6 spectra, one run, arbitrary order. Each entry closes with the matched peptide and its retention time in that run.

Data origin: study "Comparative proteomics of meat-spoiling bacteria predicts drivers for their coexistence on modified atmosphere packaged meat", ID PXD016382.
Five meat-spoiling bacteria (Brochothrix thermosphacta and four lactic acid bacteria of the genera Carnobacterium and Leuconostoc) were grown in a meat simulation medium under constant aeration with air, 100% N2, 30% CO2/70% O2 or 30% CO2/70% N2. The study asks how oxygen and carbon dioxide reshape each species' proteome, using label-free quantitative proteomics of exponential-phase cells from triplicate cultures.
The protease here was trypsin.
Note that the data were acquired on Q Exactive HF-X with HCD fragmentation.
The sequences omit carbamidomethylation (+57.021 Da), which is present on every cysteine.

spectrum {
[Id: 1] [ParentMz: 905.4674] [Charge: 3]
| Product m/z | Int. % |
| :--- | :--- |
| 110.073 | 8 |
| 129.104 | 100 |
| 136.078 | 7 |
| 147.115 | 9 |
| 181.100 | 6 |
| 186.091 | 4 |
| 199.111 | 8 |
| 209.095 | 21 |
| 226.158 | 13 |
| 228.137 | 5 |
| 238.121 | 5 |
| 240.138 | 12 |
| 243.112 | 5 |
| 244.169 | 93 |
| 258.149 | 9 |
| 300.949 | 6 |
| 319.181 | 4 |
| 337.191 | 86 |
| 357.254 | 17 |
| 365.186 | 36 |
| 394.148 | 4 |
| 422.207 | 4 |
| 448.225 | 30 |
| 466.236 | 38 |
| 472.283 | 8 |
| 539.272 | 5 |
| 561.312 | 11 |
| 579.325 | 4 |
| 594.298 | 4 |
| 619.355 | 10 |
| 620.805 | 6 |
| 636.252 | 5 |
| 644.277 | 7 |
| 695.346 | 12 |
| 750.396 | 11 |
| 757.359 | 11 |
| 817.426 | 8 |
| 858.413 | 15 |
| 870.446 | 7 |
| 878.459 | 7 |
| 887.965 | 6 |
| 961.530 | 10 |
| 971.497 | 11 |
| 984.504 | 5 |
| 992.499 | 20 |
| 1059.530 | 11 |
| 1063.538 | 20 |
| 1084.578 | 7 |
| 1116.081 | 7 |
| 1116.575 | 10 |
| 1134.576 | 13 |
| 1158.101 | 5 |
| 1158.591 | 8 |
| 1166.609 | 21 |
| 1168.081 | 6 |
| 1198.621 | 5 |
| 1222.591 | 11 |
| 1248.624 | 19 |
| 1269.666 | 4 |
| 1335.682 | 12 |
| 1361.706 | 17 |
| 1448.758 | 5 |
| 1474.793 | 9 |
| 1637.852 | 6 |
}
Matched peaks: imm. H 110.073 | y1-18 129.104 | imm. Y 136.078 | y1 147.115 | int NA 186.091 | a2 199.111 | b2-18 209.095 | y2-18 226.158 | int LN 228.137 | int GVT-18 240.138 | int NQ 243.112 | y2 244.169 | int GVT 258.149 | y3 357.254 | b4-18 365.186 | int MFD 394.148 | b5-18 466.236 | y4 472.283 | b10(2+) 539.272 | b6-18 579.325 | y5 619.355 | b11(2+) 620.805 | y6 750.396 | b15-18(2+) 817.426 | y7 878.459 | y15(2+) 887.965 | y8 992.499 | y18(2+) 1059.530 | y9 1063.538 | y19(2+) 1116.081 | y10-18 1116.575 | y10 1134.576 | y20(2+) 1166.609 | b11-18 1222.591 | y11 1248.624 | b12-18 1335.682 | y12 1361.706 | b13-18 1448.758 | y13 1474.793 | y14 1637.852
Proposed peptide: EPGVTLEDVHYILNAANQMFDIPK 99%
tR = 69.2 min

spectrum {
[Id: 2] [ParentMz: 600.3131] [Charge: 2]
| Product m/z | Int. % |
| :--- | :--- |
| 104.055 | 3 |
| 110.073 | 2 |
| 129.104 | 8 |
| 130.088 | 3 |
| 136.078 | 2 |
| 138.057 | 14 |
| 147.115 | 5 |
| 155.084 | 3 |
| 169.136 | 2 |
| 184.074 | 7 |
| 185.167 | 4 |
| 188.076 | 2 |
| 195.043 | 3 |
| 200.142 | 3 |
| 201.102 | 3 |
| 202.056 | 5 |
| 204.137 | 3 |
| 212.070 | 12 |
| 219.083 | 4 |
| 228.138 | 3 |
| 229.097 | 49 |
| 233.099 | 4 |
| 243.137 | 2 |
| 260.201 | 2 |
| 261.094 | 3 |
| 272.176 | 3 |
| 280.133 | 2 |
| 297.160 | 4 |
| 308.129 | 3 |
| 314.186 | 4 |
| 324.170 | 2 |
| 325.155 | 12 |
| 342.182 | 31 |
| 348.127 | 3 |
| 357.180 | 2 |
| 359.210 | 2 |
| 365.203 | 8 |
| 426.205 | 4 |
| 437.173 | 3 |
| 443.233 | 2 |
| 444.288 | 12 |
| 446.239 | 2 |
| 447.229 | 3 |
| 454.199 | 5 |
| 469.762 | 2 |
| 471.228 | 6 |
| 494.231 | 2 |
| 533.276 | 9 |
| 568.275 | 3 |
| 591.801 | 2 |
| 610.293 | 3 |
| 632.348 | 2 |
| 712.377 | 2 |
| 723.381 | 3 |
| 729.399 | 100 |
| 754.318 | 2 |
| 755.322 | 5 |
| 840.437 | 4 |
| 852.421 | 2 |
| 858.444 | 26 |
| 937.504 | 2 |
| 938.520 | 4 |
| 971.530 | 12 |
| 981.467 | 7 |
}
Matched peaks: int NL-28 200.142 | a2 201.102 | b2-17 212.070 | int NL 228.138 | b2 229.097 | int LE 243.137 | y2 272.176 | a3 314.186 | b3-18 324.170 | b3-17 325.155 | b3 342.182 | int NLE 357.180 | y3 359.210 | y7(2+) 365.203 | a4 443.233 | y4 446.239 | b4-17 454.199 | b4 471.228 | y5 533.276 | b5 568.275 | precursor-17(2+) 591.801 | y6 632.348 | y7-17 712.377 | y7 729.399 | y8-18 840.437 | y8 858.444 | y9 971.530
Proposed peptide: NNLEPVSSSPR 99%
Probable co-eluting peptide: AM[Oxidation]EELYNEGK/2 at m/z 600.28, with y1 147.115 | y2 204.137 | b2 219.083 | b3 348.127 | y4 447.229 | y5 610.293 | y6 723.381 | y7 852.421 | y8 981.467
tR = 30.4 min

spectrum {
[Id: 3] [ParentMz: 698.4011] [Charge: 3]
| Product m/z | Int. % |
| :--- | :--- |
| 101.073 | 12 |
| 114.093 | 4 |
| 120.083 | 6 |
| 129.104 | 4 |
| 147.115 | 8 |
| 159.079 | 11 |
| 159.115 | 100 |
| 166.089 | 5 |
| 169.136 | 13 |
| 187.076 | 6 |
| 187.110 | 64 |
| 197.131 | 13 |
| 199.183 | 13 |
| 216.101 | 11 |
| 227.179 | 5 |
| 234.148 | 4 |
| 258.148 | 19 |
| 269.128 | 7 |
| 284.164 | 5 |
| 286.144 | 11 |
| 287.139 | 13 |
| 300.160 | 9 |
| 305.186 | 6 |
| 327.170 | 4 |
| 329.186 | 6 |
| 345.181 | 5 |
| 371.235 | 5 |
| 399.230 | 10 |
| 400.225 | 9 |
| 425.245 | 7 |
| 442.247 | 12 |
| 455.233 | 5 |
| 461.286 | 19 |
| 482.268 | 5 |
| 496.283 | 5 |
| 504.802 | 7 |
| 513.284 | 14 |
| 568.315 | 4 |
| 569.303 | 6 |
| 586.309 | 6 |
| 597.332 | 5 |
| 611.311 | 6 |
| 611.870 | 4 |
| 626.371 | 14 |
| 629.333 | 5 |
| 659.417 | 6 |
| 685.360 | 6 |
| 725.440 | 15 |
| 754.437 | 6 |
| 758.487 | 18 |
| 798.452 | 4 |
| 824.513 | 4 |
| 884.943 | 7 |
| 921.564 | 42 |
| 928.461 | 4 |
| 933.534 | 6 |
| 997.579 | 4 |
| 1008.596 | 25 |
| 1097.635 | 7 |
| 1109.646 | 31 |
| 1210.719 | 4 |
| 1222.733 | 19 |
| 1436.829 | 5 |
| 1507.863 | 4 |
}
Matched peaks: imm. Q 101.073 | y1-18 129.104 | y1 147.115 | int AS 159.079 | a2 159.115 | int PV-28 169.136 | int AD 187.076 | b2 187.110 | int PV 197.131 | int SQ 216.101 | y2 234.148 | b3 258.148 | int ASQ-18 269.128 | int SPV 284.164 | int ADV 286.144 | int ASQ 287.139 | int LAD 300.160 | y3 305.186 | b4-18 327.170 | int SQL 329.186 | b4 345.181 | int LADV 399.230 | int ASQL 400.225 | y4 442.247 | b5-18 455.233 | y9(2+) 461.286 | y10(2+) 504.802 | y5 513.284 | b6-18 568.315 | b6-17 569.303 | y12(2+) 611.870 | y6 626.371 | y7 725.440 | y15(2+) 754.437 | y8 824.513 | y9 921.564 | y10 1008.596 | y11 1109.646 | y12 1222.733 | y14 1436.829 | y15 1507.863
Proposed peptide: SVASQLADVLTSPVVIAHASK 99%
tR = 60.4 min

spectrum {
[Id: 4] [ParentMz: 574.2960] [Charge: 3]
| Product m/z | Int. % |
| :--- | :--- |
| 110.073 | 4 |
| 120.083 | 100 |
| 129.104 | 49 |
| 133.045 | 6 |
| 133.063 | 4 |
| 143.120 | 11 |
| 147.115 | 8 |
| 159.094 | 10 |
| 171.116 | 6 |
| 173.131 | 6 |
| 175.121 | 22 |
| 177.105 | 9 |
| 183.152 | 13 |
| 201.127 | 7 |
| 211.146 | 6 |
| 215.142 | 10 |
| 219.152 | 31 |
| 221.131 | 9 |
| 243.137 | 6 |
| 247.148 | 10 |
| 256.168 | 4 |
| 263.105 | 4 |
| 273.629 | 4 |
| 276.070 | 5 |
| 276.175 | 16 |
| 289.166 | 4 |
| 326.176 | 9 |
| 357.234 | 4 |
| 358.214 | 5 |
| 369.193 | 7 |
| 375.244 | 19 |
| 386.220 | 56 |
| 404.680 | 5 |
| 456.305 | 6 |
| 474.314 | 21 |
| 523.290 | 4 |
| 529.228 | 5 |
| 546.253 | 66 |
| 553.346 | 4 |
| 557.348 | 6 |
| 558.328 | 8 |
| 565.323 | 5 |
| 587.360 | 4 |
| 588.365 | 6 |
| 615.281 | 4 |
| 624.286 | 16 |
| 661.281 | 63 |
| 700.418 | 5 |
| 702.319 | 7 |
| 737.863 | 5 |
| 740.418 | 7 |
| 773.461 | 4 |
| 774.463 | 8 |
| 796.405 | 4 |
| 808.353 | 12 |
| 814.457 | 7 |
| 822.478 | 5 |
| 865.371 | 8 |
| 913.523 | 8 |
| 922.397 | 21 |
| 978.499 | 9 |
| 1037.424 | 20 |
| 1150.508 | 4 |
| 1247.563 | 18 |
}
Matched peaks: imm. F 120.083 | imm. C(cam) 133.045 | y1 175.121 | int PL-28 183.152 | int PL 211.146 | a2 219.152 | b2 247.148 | int FD 263.105 | y4(2+) 273.629 | int DC 276.070 | int FK 276.175 | y2 289.166 | int PLD 326.176 | b3-18 357.234 | b3-17 358.214 | y3-17 369.193 | b3 375.244 | y3 386.220 | y6(2+) 404.680 | b4-18 456.305 | b4 474.314 | y4-17 529.228 | y4 546.253 | y11-18(2+) 615.281 | y11(2+) 624.286 | y5 661.281 | y13(2+) 737.863 | y6 808.353 | y7 865.371 | b9 913.523 | y8 922.397 | y9 1037.424 | y10 1150.508 | y11 1247.563
Proposed peptide: VFKVPLDGGFDCPNR 99%
tR = 48.1 min

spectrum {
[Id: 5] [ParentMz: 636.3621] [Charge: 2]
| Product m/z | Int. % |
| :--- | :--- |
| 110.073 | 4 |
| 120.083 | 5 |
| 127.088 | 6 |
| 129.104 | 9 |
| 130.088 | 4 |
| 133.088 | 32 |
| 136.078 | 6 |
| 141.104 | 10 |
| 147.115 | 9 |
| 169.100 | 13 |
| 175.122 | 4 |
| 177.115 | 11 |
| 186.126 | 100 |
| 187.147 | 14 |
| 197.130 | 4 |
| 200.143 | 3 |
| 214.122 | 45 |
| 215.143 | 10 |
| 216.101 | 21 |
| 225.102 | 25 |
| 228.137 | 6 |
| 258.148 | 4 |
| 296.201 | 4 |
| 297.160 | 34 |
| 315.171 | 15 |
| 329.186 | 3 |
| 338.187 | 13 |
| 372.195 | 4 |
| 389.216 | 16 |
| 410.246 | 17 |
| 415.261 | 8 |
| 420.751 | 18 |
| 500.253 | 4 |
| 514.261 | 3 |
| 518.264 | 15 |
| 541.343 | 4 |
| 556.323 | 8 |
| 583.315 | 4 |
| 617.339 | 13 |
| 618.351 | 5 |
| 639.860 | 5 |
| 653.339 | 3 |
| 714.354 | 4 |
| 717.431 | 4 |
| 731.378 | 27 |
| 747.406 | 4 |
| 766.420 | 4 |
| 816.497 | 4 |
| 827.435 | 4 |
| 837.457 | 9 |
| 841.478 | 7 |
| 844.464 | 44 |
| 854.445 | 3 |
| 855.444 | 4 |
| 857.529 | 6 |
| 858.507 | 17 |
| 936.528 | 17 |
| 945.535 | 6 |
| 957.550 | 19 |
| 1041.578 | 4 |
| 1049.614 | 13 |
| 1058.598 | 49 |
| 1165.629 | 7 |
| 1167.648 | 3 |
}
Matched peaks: y1-18 129.104 | y1-17 130.088 | y1 147.115 | a2 186.126 | int TI-28 187.147 | int TI-18 197.130 | int LN-28 200.143 | b2 214.122 | int TI 215.143 | int LN 228.137 | y2-17 258.148 | b3-18 297.160 | b3 315.171 | y3-17 372.195 | y3 389.216 | b4-18 410.246 | y4-18 500.253 | y4 518.264 | b5 541.343 | y5 617.339 | y6-17 714.354 | y6 731.378 | y7-17 827.435 | y7 844.464 | y8 957.550 | y9-17 1041.578 | y9 1058.598
Proposed peptide: NVTILNVENQK 99%
Probable co-eluting peptide: SHIVAITFTER/2 at m/z 637.36, with y1 175.122 | b2 225.102 | b3 338.187 | y5 653.339 | y6 766.420 | y7 837.457 | y8 936.528 | y9 1049.614
tR = 42.4 min

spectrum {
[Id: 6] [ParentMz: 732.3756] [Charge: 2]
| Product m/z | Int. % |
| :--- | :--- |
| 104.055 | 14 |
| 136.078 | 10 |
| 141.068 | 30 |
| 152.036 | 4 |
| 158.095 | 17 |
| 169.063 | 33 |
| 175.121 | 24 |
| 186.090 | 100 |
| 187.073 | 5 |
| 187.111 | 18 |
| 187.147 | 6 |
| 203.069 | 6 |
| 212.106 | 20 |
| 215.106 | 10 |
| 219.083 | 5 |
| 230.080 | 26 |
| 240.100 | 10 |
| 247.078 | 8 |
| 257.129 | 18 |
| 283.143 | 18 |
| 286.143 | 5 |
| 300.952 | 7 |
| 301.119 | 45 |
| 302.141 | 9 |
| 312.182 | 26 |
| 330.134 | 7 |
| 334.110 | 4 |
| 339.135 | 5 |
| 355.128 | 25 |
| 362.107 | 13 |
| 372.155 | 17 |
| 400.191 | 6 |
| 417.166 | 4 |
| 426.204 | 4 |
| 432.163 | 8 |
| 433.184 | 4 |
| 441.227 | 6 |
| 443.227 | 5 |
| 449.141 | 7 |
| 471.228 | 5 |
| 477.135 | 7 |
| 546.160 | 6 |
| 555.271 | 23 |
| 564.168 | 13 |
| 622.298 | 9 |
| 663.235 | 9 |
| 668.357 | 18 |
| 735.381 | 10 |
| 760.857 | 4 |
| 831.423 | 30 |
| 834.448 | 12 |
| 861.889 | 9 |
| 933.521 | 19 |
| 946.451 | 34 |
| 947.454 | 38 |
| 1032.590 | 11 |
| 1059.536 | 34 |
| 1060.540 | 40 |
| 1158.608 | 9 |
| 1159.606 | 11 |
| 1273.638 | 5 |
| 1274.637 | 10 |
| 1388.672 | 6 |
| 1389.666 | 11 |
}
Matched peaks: imm. M 104.055 | b2 230.080 | b3 301.119 | b4 432.163 | y5 622.298 | y6 735.381 | y7 834.448 | y8 933.521 | y9 1032.590
Proposed peptide: DNAMVVVITNMEK 99%
Probable co-eluting peptide: ANADVSDMDDVLDYLNEHR/3 at m/z 731.33, with y1 175.121 | b2 186.090 | b3 257.129 | y2 312.182 | b4 372.155 | y3 441.227 | b5 471.228 | y4 555.271 | y5 668.357 | y6 831.423 | y7 946.451 | y8 1059.536 | y9 1158.608 | y10 1273.638 | y11 1388.672
tR = 58.0 min